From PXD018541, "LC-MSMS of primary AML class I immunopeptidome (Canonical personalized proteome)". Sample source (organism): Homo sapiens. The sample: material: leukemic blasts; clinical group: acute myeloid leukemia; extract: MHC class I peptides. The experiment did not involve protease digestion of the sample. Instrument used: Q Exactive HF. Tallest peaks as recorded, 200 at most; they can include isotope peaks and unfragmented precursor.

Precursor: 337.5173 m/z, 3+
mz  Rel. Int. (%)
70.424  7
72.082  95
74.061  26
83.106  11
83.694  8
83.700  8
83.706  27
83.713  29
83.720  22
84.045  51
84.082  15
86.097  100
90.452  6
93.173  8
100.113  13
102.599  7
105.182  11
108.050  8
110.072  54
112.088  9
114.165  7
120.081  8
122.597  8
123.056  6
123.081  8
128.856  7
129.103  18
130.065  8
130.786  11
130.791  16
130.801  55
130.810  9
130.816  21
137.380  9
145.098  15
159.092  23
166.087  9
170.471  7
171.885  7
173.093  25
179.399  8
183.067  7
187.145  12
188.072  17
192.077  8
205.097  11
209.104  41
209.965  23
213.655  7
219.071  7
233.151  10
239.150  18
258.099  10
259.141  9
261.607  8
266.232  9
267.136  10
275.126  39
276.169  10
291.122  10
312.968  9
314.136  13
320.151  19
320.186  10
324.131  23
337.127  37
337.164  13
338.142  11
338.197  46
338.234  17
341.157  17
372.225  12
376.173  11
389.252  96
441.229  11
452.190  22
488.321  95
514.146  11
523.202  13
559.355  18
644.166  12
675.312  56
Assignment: AHDQAVRTL 99%
Mods: none
Precursor error: -0.4 ppm
Matched intensity: 40%
Protein match: General transcription factor 3C polypeptide 2 (GTF3C2, Q8WUA4)
Location: 611-619
Organism: Homo sapiens
Order not fixed by the main ion series: A1-H2, T8-L9
Peak assignments: 86.097 imm. L/I, 389.252 y3, 72.082 imm. V, 488.321 y4, 110.072 imm. H, 84.045 imm. Q-NH3, 209.104 b2, 74.061 imm. T, 324.131 b3, 452.190 b4, 559.355 y5, 372.225 y3-NH3, 233.151 y2, 112.088 imm. R-NH3